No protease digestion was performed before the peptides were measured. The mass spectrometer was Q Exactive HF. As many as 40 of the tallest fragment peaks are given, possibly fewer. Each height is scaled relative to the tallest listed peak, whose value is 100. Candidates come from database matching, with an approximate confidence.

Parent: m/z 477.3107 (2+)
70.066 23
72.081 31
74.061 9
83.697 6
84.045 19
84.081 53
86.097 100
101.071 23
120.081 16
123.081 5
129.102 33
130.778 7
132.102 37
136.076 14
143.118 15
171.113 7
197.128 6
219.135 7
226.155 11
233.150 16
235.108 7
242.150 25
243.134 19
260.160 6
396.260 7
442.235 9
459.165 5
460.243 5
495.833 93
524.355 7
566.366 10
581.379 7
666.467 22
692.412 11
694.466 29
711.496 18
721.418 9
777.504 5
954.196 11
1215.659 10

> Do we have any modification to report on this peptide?
The answer is no.

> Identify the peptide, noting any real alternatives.
KPKAVGLQL
Estimated confidence: good
Next best: none close

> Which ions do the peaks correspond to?
86.097  L/I immonium
84.081  K-NH3 immonium
132.102  y_1
72.081  V immonium
694.466  b_7
242.150  y_2-H2O
101.071  Q immonium
70.066  P immonium
666.467  a_7
243.134  y_2-NH3
84.045  Q-NH3 immonium
226.155  b_2
566.366  internal-PKAVGL
524.355  b_5
396.260  internal-PKAV
581.379  b_6
260.160  y_2

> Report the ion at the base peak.
m/z 86.097 is L/I immonium: the immonium ion of leucine or isoleucine.

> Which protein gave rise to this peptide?
Serpin B10 (SERPINB10, P48595), residues 233 to 241.

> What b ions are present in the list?
b2, b5, b6 and b7.

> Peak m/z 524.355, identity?
m/z 524.355 represents b_5, namely the first 5 residues (KPKAV), charge 1+.